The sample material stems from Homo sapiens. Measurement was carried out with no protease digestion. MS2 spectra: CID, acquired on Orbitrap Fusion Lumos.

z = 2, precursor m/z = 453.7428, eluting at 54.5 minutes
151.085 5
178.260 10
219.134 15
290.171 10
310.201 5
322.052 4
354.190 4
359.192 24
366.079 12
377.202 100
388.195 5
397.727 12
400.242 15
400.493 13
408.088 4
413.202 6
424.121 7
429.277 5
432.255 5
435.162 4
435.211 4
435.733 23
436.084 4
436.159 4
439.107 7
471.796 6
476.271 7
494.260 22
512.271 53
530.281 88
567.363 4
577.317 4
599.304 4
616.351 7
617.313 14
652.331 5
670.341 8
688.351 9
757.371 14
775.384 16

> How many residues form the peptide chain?
Peptide length = 9 residues.

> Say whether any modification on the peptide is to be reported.
No reportable modification.

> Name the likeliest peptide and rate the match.
  ETVTVSASL	99%

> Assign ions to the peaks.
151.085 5 unassigned
178.260 10 unassigned
219.134 15 y2
290.171 10 y3
310.201 5 unassigned
322.052 4 unassigned
354.190 4 unassigned
359.192 24 y4-H2O
366.079 12 unassigned
377.202 100 y4
388.195 5 unassigned
397.727 12 unassigned
400.242 15 unassigned
400.493 13 unassigned
408.088 4 unassigned
413.202 6 b4-H2O
424.121 7 unassigned
429.277 5 unassigned
432.255 5 unassigned
435.162 4 unassigned
435.211 4 unassigned
435.733 23 unassigned
436.084 4 unassigned
436.159 4 unassigned
439.107 7 unassigned
471.796 6 unassigned
476.271 7 y5
494.260 22 unassigned
512.271 53 b5-H2O
530.281 88 b5
567.363 4 unassigned
577.317 4 y6
599.304 4 b6-H2O
616.351 7 unassigned
617.313 14 b6
652.331 5 unassigned
670.341 8 b7-H2O
688.351 9 b7
757.371 14 b8-H2O
775.384 16 b8

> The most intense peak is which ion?
That peak, m/z 377.202, is y4: the last 4 residues (SASL), charge 1+.

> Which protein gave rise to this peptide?
Pregnancy zone protein (PZP, P20742), residues 55 to 63; it is shared, with other genes numbering 2.